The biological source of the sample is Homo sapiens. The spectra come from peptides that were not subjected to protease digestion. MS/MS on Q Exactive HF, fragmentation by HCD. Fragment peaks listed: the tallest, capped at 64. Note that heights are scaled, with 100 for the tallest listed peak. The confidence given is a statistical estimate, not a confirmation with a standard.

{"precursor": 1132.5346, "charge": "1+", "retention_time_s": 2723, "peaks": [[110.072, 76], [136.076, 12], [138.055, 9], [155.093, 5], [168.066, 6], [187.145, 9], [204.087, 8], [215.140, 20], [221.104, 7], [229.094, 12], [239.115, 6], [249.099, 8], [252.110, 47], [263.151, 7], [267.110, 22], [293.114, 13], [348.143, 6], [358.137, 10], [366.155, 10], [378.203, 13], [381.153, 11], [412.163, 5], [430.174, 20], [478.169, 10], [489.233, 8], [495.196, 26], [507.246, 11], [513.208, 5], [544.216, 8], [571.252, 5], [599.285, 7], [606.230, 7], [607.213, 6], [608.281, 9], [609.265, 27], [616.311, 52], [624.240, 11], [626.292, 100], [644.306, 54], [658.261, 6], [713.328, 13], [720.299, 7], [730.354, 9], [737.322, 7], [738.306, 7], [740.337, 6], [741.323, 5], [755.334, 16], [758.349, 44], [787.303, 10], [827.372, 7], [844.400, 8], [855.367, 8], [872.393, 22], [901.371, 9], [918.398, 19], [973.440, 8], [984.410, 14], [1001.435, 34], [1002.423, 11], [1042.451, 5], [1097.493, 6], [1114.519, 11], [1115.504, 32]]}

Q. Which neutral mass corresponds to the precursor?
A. 1131.527 Da, which is the difference m/z − 1.00728 multiplied by 1.

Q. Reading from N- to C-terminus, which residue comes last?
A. Leucine or isoleucine, L/I.

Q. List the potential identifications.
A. TLYEHNNEL
Assignment confidence: secure
Lower-ranked matches: n/a

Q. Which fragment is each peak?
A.
110.072  imm(H)
136.076  imm(Y)
187.145  a2+
215.140  b2+
229.094  int(NN)
239.115  int(EH-CO)
249.099  int(EH-H2O)
252.110  int(HN)
267.110  int(EH)
293.114  int(YE)
358.137  int(NNE)
366.155  int(HNN)
378.203  b3+
381.153  int(EHN)
412.163  int(YEH-H2O)
430.174  int(YEH)
489.233  y4+
495.196  int(EHNN)
507.246  b4+
544.216  int(YEHN)
608.281  y5-H2O+
609.265  y5-NH3+
616.311  a5+
626.292  y5+
644.306  b5+
730.354  a6+
737.322  y6-H2O+
738.306  y6-NH3+
740.337  b6-H2O+
741.323  b6-NH3+
755.334  y6+
758.349  b6+
844.400  a7+
855.367  b7-NH3+
872.393  b7+
901.371  y7-NH3+
918.398  y7+
973.440  a8+
984.410  b8-NH3+
1001.435  b8+
1114.519  parent-H2O+
1115.504  parent-NH3+

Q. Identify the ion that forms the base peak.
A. m/z 626.292 is due to y5+, that is, the last 5 residues (HNNEL), charge 1+.